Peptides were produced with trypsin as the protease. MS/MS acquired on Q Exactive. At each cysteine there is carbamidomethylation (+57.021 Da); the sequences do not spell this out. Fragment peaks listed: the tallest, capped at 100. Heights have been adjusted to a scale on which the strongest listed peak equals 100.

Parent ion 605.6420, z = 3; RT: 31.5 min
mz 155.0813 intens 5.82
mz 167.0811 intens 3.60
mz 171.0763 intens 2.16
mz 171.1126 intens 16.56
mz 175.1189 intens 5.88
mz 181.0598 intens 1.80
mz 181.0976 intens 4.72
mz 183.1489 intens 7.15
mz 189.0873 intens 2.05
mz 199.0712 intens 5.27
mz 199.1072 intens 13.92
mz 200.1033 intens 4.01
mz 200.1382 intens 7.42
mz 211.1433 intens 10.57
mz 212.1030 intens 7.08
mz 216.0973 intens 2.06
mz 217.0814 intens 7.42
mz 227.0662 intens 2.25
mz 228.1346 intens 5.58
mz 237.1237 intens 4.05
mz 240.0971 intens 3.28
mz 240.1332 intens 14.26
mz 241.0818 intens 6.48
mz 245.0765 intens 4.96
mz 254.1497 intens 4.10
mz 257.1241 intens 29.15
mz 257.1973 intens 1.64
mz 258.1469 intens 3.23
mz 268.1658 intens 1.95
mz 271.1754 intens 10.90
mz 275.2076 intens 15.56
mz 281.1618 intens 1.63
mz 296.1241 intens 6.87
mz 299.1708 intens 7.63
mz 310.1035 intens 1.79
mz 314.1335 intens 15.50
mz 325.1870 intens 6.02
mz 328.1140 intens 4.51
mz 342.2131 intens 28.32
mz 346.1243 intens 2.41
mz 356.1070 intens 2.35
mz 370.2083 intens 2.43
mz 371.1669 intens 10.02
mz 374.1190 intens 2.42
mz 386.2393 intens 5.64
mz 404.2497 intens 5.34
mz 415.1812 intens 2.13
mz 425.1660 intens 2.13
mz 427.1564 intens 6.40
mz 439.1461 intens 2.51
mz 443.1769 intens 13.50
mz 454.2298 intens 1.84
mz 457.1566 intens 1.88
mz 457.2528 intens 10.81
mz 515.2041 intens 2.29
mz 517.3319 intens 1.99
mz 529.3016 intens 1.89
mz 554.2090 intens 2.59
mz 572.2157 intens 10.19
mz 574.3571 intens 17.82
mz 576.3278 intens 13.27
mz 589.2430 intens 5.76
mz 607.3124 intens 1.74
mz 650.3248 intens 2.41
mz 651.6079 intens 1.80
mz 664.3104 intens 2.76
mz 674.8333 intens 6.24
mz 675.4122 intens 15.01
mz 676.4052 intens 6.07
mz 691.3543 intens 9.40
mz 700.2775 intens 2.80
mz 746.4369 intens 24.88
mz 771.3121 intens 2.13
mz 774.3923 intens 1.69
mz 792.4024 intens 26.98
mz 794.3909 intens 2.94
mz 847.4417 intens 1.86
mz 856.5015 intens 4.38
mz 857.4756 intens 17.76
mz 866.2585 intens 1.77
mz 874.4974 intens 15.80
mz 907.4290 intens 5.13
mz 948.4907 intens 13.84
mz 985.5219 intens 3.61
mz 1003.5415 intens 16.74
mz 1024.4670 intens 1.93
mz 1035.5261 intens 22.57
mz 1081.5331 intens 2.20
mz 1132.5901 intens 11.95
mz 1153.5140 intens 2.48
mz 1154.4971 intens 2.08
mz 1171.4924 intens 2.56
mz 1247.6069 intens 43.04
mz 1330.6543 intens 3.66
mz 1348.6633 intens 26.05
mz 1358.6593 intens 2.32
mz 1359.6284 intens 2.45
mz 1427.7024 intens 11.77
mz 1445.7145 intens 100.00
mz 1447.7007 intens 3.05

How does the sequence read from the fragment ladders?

Precursor at m/z 605.6420 and 3+, hence neutral mass 1813.904 Da.

Reading from the C-terminal end, the y series starts at water plus a proton (19.018):
y2 275.2076: +256.1898 = possibly K + K
y3 404.2497: +129.0421 = E
y4 517.3319: +113.0822 = L/I
y5 574.3571: +57.0252 = G
y6 675.4122: +101.0551 = T
y7 746.4369: +71.0247 = A
y8 874.4974: +128.0605 = Q
y9 1003.5415: +129.0441 = E
y10 1132.5901: +129.0486 = E
y11 1247.6069: +115.0168 = D
y12 1348.6633: +101.0564 = T
y13 1445.7145: +97.0512 = P
Difference between MH+ and the last y ion: 369.20 = an unresolved gap

The b-ion series, read from the N-terminus, with a start of 1.007 (one proton):
b? 200.1033: +199.0960 = a gap that could be A + Q
b? 257.1241: +57.0208 = G
b? 370.2083: +113.0842 = L/I

Partial sequence: <gap 199.0960>GLPTDEEQATGLE<gap 256.1898>. Each L may be isoleucine.

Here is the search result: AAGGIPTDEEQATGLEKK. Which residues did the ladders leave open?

The gap of 199.0960 is AAG, calculated 199.096.
The gap of 256.1898 is KK, calculated 256.190.
Peptide mass: 1813.906 Da (calculated).

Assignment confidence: 99%
What each peak is:
275.21 → y2+
404.25 → y3+
517.33 → y4+
574.36 → y5+
675.41 → y6+
746.44 → y7+
874.50 → y8+
1003.54 → y9+
1132.59 → y10+
1247.61 → y11+
1348.66 → y12+
674.83 → y12++
1445.71 → y13+
200.10 → b3+
257.12 → b4+
370.21 → b5+
257.20 → y2-H2O+
386.24 → y3-H2O+
857.48 → y8-NH3+
985.52 → y9-H2O+
1330.65 → y12-H2O+
1427.70 → y13-H2O+
342.21 → a5+
171.11 → int. GI
181.10 → int. PT-H2O
183.15 → int. IP-CO
189.09 → int. TD-CO
199.07 → int. TD-H2O
199.11 → int. PT
211.14 → int. IP
217.08 → int. TD
227.07 → int. DE-H2O
228.13 → int. GGI
240.13 → int. EK-H2O
245.08 → int. DE
258.15 → int. EK
268.17 → int. GIP
296.12 → int. PTD-H2O
299.17 → int. AGGI
314.13 → int. PTD
325.19 → int. GGIP
328.11 → int. TDE-H2O
346.12 → int. TDE
356.11 → int. DEE-H2O
374.12 → int. DEE
443.18 → int. PTDE
572.22 → int. PTDEE
700.28 → int. PTDEEQ